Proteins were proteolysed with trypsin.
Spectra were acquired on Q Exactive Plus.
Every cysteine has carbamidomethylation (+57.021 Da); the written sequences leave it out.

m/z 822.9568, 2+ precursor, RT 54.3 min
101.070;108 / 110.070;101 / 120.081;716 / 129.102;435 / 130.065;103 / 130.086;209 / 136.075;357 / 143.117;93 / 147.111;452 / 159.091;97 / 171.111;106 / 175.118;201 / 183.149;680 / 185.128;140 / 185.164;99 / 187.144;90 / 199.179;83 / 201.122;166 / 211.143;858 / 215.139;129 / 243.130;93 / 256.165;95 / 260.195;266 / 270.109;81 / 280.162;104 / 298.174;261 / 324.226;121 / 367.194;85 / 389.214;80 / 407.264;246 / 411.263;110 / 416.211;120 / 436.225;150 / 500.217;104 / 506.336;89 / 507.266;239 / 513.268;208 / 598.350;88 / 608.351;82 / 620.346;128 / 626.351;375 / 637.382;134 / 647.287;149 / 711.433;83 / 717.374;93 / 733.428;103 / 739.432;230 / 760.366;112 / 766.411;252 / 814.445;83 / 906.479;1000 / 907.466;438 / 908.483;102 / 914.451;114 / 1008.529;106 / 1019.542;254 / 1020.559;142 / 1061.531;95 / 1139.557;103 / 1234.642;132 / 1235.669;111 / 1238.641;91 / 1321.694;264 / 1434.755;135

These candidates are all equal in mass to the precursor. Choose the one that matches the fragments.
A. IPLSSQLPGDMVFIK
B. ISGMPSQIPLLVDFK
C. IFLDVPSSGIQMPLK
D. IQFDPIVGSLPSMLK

IPLSSQLPGDMVFIK, listed as A.

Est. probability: 0.99
Peak assignments:
- 101.070: immonium Q
- 120.081: immonium F
- 129.102: y1-H2O
- 130.086: y1-NH3
- 147.111: y1
- 183.149: a2
- 201.122: int. LS
- 211.143: b2
- 260.195: y2
- 270.109: int. PGD
- 280.162: int. PLS-H2O
- 298.174: int. PLS
- 324.226: b3
- 407.264: y3
- 411.263: b4
- 416.211: int. LSSQ
- 500.217: int. PGDMV
- 506.336: y4
- 513.268: int. PLSSQ
- 598.350: a6
- 608.351: b6-H2O
- 620.346: y5-NH3
- 626.351: b6
- 637.382: y5
- 647.287: int. PGDMVF
- 711.433: a7
- 739.432: b7
- 766.411: y14^2
- 814.445: prec-NH3^2
- 906.479: y8
- 1008.529: b10
- 1019.542: y9
- 1139.557: b11
- 1234.642: y11
- 1238.641: b12
- 1321.694: y12
- 1434.755: y13